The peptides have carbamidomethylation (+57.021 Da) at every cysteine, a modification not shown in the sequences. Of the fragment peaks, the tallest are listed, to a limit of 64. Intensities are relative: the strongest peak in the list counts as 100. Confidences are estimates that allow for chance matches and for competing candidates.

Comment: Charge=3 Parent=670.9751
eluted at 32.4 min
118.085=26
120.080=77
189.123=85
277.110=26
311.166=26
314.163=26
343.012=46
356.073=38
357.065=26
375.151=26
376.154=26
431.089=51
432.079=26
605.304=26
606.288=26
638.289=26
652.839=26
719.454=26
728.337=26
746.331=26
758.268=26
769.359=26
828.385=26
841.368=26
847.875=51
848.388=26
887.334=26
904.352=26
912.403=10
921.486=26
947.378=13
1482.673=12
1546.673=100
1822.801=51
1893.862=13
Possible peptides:
#1 GM(ox)HTGEEEKFLEAAFEAV, probability 90%
Theoretical neutral mass: 2009.9041 Da
Error: -0.3 ppm
Explained intensity: 38%
Bond coverage: 6 of 17
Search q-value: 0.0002
Residues the ladder does not order: G1-E7, K9-L11, E12-A14, F15-E16
Peaks accounted for: 118.085 -> y1; 189.123 -> y2; 758.268 -> b7; 887.334 -> b8; 638.289 -> b11^2; 1546.673 -> b14; 1822.801 -> b16; 1893.862 -> b17; 120.080 -> imm(F)

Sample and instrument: Sample conditions: organism: Schwanniomyces etchellsii; strain: CECT 11406; material: yeast cells. Proteolytic enzyme: trypsin. The spectra were recorded on TripleTOF 6600+.